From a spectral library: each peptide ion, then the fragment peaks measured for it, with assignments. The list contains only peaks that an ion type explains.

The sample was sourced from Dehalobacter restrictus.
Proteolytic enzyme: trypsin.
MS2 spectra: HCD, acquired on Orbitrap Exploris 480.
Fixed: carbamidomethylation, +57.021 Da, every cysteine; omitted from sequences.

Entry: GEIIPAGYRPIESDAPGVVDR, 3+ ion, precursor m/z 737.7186
141.102=2% internal-PA-CO
159.076=3% a2
169.097=1% internal-PA
175.119=9% y1
187.071=16% b2
272.161=5% a3
300.155=34% b3
321.682=4% y6 2+
385.245=2% a4
413.239=3% b4
642.357=6% y6
713.393=15% y7
815.912=6% y15 2+
851.430=8% y16 2+
890.950=3% y17-H2O 2+
891.448=5% y17-NH3 2+
899.956=100% y17 2+
915.451=2% y9
956.499=6% y18 2+
1013.042=2% y19 2+
1254.633=5% y12
Estimated confidence: confident, 99%